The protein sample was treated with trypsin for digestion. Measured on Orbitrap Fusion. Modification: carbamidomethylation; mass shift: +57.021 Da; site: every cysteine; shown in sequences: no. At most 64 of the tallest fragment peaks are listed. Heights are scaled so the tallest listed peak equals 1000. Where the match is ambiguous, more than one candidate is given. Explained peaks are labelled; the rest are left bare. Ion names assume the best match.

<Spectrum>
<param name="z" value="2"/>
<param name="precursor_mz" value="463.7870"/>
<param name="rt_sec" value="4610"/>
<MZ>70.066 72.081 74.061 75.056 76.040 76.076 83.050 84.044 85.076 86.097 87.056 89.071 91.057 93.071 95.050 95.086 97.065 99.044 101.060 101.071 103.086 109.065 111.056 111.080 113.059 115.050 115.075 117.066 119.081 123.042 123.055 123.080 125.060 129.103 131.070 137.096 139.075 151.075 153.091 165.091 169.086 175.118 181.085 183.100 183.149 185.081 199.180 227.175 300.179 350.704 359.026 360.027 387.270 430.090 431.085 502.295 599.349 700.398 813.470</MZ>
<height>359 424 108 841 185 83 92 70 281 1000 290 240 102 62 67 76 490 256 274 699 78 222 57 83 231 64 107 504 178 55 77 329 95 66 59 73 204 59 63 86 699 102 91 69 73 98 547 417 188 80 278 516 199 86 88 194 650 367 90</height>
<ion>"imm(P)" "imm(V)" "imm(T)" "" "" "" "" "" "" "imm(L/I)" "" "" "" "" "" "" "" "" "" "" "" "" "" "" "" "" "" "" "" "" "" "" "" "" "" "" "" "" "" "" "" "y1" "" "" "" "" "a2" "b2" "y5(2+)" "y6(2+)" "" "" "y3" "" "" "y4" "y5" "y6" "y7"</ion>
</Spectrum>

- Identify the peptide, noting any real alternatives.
  LLTPDVIR, confident, 99%

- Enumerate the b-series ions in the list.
  b2.

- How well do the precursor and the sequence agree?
  The deviation from the calculated m/z of 463.7871 is -0.2 ppm.